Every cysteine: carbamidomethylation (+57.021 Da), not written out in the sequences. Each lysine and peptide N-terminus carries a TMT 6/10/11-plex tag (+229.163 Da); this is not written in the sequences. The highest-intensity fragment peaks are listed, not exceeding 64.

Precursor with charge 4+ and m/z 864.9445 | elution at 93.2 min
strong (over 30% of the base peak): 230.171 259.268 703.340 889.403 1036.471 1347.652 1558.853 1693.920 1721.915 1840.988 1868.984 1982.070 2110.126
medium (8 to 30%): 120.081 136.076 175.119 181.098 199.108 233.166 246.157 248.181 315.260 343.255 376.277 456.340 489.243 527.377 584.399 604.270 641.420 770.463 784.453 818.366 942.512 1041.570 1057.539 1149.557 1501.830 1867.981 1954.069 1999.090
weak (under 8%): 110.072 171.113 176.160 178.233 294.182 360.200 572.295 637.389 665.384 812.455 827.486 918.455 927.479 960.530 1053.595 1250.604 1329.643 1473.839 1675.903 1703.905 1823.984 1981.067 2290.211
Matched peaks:
175.119: y1
246.157: y2
360.200: y3
489.243: y4
604.270: y5
703.340: y6
818.366: y7
889.403: y8
1036.471: y9
1149.557: y10
1250.604: y11
1347.652: y12
343.255: b1
456.340: b2
527.377: b3
584.399: b4
641.420: b5
770.463: b6
827.486: b7
942.512: b8
1057.539: b9
1501.830: b11
1558.853: b12
1721.915: b13
1868.984: b14
1982.070: b15
2110.126: b16
1329.643: y12-H2O
1703.905: b13-H2O
2290.211: b18-H2O
315.260: a1
1473.839: a11
1693.920: a13
1840.988: a14
1954.069: a15
171.113: int(PT-CO)
181.098: int(PT-H2O)
199.108: int(PT)
665.384: int(SKGY)
120.081: immonium F
136.076: immonium Y
230.171: tag ion
Peptide: LLAGGEGDDSKGYFIQPTIFADVDENAR [confident, 99%]
Mods: only the fixed ones
Formula: C148[13C]8H240N36[15N]2O50
Calculated mass: 3455.7615 Da
Precursor mass error: -3.6 ppm
Matched intensity: 83%
Backbone bonds with an ion: 26 of 27
Source protein: 1-pyrroline-5-carboxylate dehydrogenase (rocA, P39634)
Protein positions: 384-411
Taxon: Bacillus subtilis
Observed mass: 3455.749 Da
Order not shown by the fragments: S10-K11

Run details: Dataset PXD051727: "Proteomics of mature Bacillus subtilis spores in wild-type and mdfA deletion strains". The material is from Bacillus subtilis PY79. Experimental condition: strain: PY79; material: mature spores; extract: high pH reversed-phase peptide fraction; fraction: 4. Digested with trypsin. Analysis was carried out on Orbitrap Fusion.